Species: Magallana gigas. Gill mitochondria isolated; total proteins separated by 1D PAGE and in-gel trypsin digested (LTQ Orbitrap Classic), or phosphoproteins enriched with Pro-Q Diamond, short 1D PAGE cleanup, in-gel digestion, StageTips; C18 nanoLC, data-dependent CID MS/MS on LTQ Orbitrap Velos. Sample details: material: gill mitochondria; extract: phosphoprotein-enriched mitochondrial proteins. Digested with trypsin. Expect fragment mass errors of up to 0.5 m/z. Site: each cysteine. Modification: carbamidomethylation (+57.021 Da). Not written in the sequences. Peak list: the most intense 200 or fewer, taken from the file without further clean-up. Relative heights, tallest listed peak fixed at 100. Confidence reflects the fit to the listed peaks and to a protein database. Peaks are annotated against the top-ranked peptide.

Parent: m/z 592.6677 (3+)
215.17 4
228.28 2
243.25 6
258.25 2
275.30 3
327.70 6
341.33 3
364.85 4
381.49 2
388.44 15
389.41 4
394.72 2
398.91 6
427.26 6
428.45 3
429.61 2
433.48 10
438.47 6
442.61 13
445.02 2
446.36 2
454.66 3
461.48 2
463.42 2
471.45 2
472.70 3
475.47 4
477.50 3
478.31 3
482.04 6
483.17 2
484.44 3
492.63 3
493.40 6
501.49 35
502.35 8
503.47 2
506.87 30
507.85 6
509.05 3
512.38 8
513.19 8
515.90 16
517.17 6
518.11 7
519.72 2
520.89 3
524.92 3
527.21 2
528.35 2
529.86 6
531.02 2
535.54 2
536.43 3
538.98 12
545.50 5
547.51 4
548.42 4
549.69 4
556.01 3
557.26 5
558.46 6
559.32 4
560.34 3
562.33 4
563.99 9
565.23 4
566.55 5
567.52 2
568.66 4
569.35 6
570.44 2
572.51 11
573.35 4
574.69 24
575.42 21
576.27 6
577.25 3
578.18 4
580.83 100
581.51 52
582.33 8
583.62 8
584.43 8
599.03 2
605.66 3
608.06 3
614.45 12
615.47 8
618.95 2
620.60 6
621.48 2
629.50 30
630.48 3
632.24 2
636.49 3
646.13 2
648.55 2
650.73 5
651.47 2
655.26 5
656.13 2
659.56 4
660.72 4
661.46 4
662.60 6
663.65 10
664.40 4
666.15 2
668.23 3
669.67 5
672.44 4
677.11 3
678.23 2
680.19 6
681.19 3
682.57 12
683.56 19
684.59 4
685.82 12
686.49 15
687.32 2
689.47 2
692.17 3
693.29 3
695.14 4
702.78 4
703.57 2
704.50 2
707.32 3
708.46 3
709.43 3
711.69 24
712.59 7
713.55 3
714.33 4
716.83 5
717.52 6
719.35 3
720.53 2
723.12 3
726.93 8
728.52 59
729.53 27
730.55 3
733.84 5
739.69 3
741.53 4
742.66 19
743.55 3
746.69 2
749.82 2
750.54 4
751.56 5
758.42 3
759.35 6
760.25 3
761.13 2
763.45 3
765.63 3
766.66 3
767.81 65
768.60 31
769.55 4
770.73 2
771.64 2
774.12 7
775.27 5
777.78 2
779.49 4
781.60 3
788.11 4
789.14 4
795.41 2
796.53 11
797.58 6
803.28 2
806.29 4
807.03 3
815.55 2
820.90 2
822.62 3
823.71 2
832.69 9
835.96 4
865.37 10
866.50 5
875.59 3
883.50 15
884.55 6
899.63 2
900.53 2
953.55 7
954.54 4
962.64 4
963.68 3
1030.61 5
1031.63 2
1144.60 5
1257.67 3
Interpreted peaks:
y2 +QK 275.30
y3 +I 388.44
y4 +L 501.49
y5 +I 614.45
y6 +N 728.52
y7 +F 875.59
y8 +S 962.64
y9++ +N 538.98
y13++ 767.81
b2 +EI 243.25
b10++ 581.51
b6-H2O 682.57
b6-NH3 683.56
b7-H2O 796.53
b8-H2O 883.50
b8-H2O++ 442.61
b9-H2O++ 515.90
b11-H2O++ 629.50
b13-H2O++ 742.66
y3 iso1 389.41
y4 iso1 502.35
b6-NH3 iso1 684.59
y6 iso1 729.53
b7-H2O iso1 797.58
b8-H2O iso1 884.55
y8 iso1 963.68
Peptide matches:
* EITDKINSFNILIQK | 99%
Modified residues: none | Monoisotopic mass: 1774.9829 Da | Precursor mass error: -0.9 ppm | Intensity explained: 34% | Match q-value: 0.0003 | Neutral mass: 1774.981 Da | Stretches of unproven order: E1-I2, T3-I6, Q14-K15